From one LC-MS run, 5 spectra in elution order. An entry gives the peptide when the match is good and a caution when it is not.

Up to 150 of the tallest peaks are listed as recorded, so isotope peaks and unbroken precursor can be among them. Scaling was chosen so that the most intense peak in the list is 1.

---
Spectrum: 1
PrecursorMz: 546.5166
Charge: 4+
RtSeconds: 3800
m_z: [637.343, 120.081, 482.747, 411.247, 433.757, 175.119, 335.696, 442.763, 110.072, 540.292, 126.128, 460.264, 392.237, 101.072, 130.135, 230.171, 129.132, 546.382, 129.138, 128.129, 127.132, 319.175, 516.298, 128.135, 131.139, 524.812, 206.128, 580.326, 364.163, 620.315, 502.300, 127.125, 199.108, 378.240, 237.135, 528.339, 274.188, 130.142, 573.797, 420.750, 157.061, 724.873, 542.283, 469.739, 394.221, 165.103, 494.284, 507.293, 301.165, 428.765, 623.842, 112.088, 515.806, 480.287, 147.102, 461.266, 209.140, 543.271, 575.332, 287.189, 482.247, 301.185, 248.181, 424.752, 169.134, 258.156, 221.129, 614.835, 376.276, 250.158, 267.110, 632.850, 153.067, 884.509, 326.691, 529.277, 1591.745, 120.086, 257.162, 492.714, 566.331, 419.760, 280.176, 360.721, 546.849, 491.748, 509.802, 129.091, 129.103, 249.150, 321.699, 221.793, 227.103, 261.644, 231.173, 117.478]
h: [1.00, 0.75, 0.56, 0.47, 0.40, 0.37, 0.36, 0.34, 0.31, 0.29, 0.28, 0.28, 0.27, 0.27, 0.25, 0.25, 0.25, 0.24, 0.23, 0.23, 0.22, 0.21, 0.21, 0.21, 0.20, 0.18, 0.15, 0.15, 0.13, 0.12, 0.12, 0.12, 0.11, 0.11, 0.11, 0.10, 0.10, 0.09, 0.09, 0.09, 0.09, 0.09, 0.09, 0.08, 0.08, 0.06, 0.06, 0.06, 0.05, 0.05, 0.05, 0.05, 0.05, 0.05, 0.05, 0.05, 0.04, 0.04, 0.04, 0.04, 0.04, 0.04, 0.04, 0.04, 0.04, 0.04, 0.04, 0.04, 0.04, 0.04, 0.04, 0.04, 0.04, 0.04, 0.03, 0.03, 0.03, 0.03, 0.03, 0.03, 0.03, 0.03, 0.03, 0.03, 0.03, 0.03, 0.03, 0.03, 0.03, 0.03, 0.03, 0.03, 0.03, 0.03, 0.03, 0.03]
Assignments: 175.119 -> y1 +R, 274.188 -> y2 +V, 411.247 -> y3 +H, 206.128 -> y3++, 540.292 -> y4 +E, 637.343 -> y5 +P, 319.175 -> y5++, 301.185 -> b3++ +[TMT6plex]-RQS, 491.748 -> b6++ +S[Phospho]LT, 257.162 -> y2-NH3, 394.221 -> y3-NH3, 261.644 -> y4-H2O++, 620.315 -> y5-NH3, 335.696 -> b4-H3PO4++, 392.237 -> b5-H3PO4++, 884.509 -> b6-H3PO4, 442.763 -> b6-H3PO4++, 482.747 -> b6-H2O++, 516.298 -> b7-H3PO4++, 580.326 -> b8-H3PO4++, 623.842 -> b9-H3PO4++, 724.873 -> b11-H3PO4++, 199.108 -> int(PE-CO), 209.140 -> int(HV-CO), 227.103 -> int(PE), 237.135 -> int(HV), 267.110 -> int(EH), 364.163 -> int(PEH), 101.072 -> imm. Q, 110.072 -> imm. H, 112.088 -> imm. R-NH3, 120.081 -> imm. F, 230.171 -> intact tag, 126.128 -> reporter ion, 127.125 -> reporter ion, 127.132 -> reporter ion, 128.129 -> reporter ion, 128.135 -> reporter ion, 129.132 -> reporter ion, 129.138 -> reporter ion, 130.135 -> reporter ion, 130.142 -> reporter ion, 131.139 -> reporter ion, 231.173 -> intact tag isotope
Best candidate: [TMT6plex]-RQSS[Phospho]LTFQSSDPEHVR (confidence 95%)
Explained intensity: 73%

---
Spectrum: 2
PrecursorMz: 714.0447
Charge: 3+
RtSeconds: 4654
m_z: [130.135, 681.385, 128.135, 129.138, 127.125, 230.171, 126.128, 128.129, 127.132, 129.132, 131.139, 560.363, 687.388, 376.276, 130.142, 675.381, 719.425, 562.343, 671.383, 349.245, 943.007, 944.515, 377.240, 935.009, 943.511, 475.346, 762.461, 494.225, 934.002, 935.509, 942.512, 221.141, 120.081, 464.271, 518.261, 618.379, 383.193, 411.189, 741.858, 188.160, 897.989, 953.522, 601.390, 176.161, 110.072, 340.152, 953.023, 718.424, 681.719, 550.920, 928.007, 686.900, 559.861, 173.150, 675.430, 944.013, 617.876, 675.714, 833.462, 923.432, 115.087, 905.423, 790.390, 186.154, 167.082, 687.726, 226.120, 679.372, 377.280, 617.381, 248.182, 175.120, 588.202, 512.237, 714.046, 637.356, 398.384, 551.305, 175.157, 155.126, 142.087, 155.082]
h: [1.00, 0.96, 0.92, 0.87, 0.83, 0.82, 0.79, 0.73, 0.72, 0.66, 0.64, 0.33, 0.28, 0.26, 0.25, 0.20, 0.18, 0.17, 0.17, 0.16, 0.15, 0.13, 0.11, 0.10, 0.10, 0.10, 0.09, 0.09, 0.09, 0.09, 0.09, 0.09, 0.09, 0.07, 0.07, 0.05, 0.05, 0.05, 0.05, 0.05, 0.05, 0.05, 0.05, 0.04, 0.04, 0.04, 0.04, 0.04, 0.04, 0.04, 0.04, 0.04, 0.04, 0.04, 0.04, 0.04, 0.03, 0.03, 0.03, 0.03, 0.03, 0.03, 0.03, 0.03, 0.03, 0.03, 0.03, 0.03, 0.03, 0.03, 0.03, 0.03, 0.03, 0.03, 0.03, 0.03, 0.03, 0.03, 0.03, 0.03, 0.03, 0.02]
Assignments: 376.276 -> y1 +K[TMT6plex], 562.343 -> y3 +GE, 675.430 -> y4 +L, 762.461 -> y5 +S, 560.363 -> y6++ +K[TMT6plex], 617.876 -> y7++ +D, 377.240 -> b1 +[TMT6plex]-F, 464.271 -> b2 +S, 551.305 -> b3 +S, 833.462 -> y12-H3PO4++, 923.432 -> b7-H3PO4, 349.245 -> a1, 681.385 -> precursor-H3PO4+++, 714.046 -> precursor+++, 120.081 -> imm. F, 230.171 -> intact tag, 126.128 -> reporter ion, 127.125 -> reporter ion, 127.132 -> reporter ion, 128.129 -> reporter ion, 128.135 -> reporter ion, 129.132 -> reporter ion, 129.138 -> reporter ion, 130.135 -> reporter ion, 130.142 -> reporter ion, 131.139 -> reporter ion, 377.280 -> y1 isotope, 618.379 -> y7++ isotope, 681.719 -> precursor-H3PO4+++ isotope
Best candidate: [TMT6plex]-FSST[Phospho]SSDK[TMT6plex]SLGEK[TMT6plex] (confidence 35%) or [TMT6plex]-FSSTS[Phospho]SDK[TMT6plex]SLGEK[TMT6plex] (confidence 35%) or [TMT6plex]-FSSTSS[Phospho]DK[TMT6plex]SLGEK[TMT6plex] (confidence 20%)
The peaks do not settle the modification site.

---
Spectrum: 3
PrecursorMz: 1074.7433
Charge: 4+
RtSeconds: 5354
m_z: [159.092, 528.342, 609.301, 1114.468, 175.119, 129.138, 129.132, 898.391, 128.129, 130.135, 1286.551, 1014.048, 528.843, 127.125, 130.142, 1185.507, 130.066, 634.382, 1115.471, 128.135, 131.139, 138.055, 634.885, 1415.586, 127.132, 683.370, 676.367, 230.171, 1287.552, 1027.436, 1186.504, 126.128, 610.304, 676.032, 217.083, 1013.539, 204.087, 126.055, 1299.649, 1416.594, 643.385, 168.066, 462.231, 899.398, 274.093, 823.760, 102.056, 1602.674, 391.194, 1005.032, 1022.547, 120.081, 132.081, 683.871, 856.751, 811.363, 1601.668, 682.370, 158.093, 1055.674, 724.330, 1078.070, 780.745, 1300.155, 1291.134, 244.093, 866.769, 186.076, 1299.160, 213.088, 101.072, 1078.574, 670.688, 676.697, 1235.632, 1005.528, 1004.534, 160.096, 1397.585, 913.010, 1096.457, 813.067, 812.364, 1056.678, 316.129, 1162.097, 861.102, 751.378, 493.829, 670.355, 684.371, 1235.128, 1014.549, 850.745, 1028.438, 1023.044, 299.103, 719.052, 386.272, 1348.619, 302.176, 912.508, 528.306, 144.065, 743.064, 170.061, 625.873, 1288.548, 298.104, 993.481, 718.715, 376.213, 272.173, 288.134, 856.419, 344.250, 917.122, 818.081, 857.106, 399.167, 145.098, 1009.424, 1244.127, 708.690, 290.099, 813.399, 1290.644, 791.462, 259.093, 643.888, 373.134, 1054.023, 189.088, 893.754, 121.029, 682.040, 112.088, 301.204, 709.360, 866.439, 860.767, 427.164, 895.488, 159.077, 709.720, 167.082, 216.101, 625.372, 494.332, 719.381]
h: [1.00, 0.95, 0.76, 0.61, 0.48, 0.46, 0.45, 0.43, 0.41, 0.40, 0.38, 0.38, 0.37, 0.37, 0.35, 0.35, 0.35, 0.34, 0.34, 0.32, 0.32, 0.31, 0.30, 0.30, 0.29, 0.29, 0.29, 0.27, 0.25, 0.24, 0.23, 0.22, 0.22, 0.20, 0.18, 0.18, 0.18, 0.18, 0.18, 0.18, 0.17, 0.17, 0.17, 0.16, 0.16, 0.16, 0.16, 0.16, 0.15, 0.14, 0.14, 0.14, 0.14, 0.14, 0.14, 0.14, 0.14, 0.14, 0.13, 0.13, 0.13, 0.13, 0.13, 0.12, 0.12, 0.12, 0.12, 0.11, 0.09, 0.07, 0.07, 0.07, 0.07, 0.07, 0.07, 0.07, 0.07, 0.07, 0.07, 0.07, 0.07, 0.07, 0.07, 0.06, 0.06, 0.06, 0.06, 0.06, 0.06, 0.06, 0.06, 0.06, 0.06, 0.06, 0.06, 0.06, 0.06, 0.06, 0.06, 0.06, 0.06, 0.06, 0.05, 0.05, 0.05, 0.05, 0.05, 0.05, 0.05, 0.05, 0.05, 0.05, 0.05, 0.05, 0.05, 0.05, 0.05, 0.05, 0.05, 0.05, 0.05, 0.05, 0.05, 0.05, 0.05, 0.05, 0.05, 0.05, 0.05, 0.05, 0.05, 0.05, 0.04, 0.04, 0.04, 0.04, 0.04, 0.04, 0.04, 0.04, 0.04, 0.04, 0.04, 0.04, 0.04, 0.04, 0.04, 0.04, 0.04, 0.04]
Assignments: 175.119 -> y1 +R, 391.194 -> y3 +SE, 462.231 -> y4 +A, 609.301 -> y5 +F, 724.330 -> y6 +D, 811.363 -> y7 +S, 898.391 -> y8 +S, 1027.436 -> y9 +E, 1114.468 -> y10 +S, 1185.507 -> y11 +A, 1286.551 -> y12 +T, 1415.586 -> y13 +E, 1601.668 -> y14 +W, 386.272 -> b1 +[TMT6plex]-R, 493.829 -> b5++, 683.370 -> b8++ +S[Phospho]PD, 708.690 -> b15+++, 751.378 -> b16+++ +Q, 813.067 -> b18+++ +AN, 158.093 -> y1-NH3, 1009.424 -> y9-H2O, 1096.457 -> y10-H2O, 1397.585 -> y13-H2O, 1055.674 -> b6-H3PO4, 528.342 -> b6-H3PO4++, 634.382 -> b8-H3PO4++, 791.462 -> b11-H3PO4++, 912.508 -> b13-H3PO4++, 1013.539 -> b15-H3PO4++, 1054.023 -> b15-NH3++, 1299.160 -> b20-H3PO4++, 159.077 -> int(AS), 189.088 -> int(SE-CO), 213.088 -> int(PD), 217.083 -> int(SE), 244.093 -> int(DQ), 259.093 -> int(EE), 288.134 -> int(EW-CO), 290.099 -> int(SSD), 316.129 -> int(EW), 373.134 -> int(NEE), 101.072 -> imm. Q, 102.056 -> imm. E, 112.088 -> imm. R-NH3, 120.081 -> imm. F, 159.092 -> imm. W, 230.171 -> intact tag, 126.128 -> reporter ion, 127.125 -> reporter ion, 127.132 -> reporter ion, 128.129 -> reporter ion, 128.135 -> reporter ion, 129.132 -> reporter ion, 129.138 -> reporter ion, 130.135 -> reporter ion, 130.142 -> reporter ion, 131.139 -> reporter ion, 160.096 -> imm. W isotope, 494.332 -> b5++ isotope, 528.843 -> b6-H3PO4++ isotope, 610.304 -> y5 isotope, 634.885 -> b8-H3PO4++ isotope, 683.871 -> b8++ isotope, 684.371 -> b8++ 2nd isotope, 812.364 -> y7 isotope, 813.399 -> b18+++ isotope, 899.398 -> y8 isotope, 913.010 -> b13-H3PO4++ isotope, 1014.048 -> b15-H3PO4++ isotope, 1014.549 -> b15-H3PO4++ 2nd isotope, 1028.438 -> y9 isotope, 1056.678 -> b6-H3PO4 isotope, 1115.471 -> y10 isotope, 1186.504 -> y11 isotope, 1287.552 -> y12 isotope, 1288.548 -> y12 2nd isotope, 1416.594 -> y13 isotope, 1602.674 -> y14 isotope
Best candidate: [TMT6plex]-RTAAK[TMT6plex]S[Phospho]PDLSNQNSDQANEEWETASESSDFASER (confidence 95%)
Explained intensity: 72%

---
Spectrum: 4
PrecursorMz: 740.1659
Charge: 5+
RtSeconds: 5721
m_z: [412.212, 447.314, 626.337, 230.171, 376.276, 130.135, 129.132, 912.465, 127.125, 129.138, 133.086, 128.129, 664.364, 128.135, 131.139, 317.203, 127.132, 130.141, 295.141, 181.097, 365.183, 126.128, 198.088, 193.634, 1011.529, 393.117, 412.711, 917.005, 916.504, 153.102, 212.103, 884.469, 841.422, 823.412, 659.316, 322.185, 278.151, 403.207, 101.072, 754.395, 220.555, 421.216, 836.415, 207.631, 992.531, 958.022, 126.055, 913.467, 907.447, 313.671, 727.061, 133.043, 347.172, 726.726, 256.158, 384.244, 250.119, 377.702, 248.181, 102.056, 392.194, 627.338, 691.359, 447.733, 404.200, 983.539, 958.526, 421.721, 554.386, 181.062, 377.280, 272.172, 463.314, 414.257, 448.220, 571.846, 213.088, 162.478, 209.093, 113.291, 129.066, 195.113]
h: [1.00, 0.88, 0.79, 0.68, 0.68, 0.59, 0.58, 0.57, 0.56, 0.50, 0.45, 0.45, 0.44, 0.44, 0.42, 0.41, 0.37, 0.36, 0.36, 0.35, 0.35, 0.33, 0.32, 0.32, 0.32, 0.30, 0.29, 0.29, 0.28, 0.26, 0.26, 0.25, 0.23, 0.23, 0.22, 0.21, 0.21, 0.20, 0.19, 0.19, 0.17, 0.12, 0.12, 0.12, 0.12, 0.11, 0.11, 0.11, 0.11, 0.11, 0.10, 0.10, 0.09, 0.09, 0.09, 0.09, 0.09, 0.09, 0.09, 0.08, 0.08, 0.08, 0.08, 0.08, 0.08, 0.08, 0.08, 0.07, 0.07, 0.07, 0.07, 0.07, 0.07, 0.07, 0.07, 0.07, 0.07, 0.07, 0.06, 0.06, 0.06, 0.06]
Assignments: 376.276 -> y1 +K[TMT6plex], 447.314 -> y2 +A, 664.364 -> y4 +GC[Carbamidomethyl], 836.415 -> y6 +GD, 907.447 -> y7 +A, 916.504 -> y13++, 317.203 -> b1 +[TMT6plex]-S, 414.257 -> b2 +P, 626.337 -> b4 +PD, 754.395 -> b5 +Q, 841.422 -> b6 +S, 912.465 -> b7 +A, 1011.529 -> b8 +V, 958.022 -> y14-H3PO4++, 823.412 -> b6-H2O, 884.469 -> a7, 983.539 -> a8, 393.117 -> int(PNT[Phospho]), 554.386 -> int(PVK[TMT6plex]), 101.072 -> imm. Q, 102.056 -> imm. E, 133.043 -> imm. C(cam), 230.171 -> intact tag, 126.128 -> reporter ion, 127.125 -> reporter ion, 127.132 -> reporter ion, 128.129 -> reporter ion, 128.135 -> reporter ion, 129.132 -> reporter ion, 129.138 -> reporter ion, 130.135 -> reporter ion, 130.141 -> reporter ion, 131.139 -> reporter ion, 377.280 -> y1 isotope, 627.338 -> b4 isotope, 913.467 -> b7 isotope, 917.005 -> y13++ isotope, 958.526 -> y14-H3PO4++ isotope
Best candidate: [TMT6plex]-SPPDQSAVPNT[Phospho]PPST[Phospho]PVK[TMT6plex]LEEAGDGC[Carbamidomethyl]AK[TMT6plex] (confidence 70%) or [TMT6plex]-SPPDQSAVPNTPPS[Phospho]T[Phospho]PVK[TMT6plex]LEEAGDGC[Carbamidomethyl]AK[TMT6plex] (confidence 20%) or [TMT6plex]-SPPDQSAVPNT[Phospho]PPS[Phospho]TPVK[TMT6plex]LEEAGDGC[Carbamidomethyl]AK[TMT6plex] (confidence 10%)
The peaks do not settle the modification site.

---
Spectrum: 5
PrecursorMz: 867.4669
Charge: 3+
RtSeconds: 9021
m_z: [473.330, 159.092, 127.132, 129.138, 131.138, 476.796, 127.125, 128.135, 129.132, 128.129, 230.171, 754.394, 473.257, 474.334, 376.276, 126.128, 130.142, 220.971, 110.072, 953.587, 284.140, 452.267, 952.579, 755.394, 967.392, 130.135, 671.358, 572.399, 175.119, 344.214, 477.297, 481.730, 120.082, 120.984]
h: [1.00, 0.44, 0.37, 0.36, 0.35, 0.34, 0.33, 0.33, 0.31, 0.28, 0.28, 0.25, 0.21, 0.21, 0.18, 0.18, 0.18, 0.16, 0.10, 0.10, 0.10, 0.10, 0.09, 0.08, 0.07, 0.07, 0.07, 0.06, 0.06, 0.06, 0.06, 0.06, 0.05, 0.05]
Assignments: 376.276 -> y1 +K[TMT6plex], 473.330 -> y2 +P, 572.399 -> y3 +V, 952.579 -> y6 +PPW, 476.796 -> y6++, 344.214 -> b1 +[TMT6plex]-N, 473.257 -> b2 +E, 671.358 -> b4 +PT, 754.394 -> b5-H3PO4, 284.140 -> int(PW), 159.092 -> imm. W, 230.171 -> intact tag, 126.128 -> reporter ion, 127.125 -> reporter ion, 127.132 -> reporter ion, 128.129 -> reporter ion, 128.135 -> reporter ion, 129.132 -> reporter ion, 129.138 -> reporter ion, 130.135 -> reporter ion, 130.142 -> reporter ion, 131.138 -> reporter ion, 474.334 -> y2 isotope, 477.297 -> y6++ isotope, 755.394 -> b5-H3PO4 isotope, 953.587 -> y6 isotope
Best candidate: [TMT6plex]-NEPTT[Phospho]PSWLAEIPPWVPK[TMT6plex] (confidence 80%) or [TMT6plex]-NEPTTPS[Phospho]WLAEIPPWVPK[TMT6plex] (confidence 5%)
The peaks do not settle the modification site.

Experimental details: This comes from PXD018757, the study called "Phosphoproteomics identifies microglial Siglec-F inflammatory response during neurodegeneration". Species of origin: Mus musculus. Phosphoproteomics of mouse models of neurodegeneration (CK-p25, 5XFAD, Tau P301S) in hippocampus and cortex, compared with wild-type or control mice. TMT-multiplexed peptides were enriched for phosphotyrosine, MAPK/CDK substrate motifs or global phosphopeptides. The sample: method: TMT labelled, phosphopeptide enrichment, LC-MS/MS. The protein sample was treated with trypsin for digestion. The fragments were produced by HCD.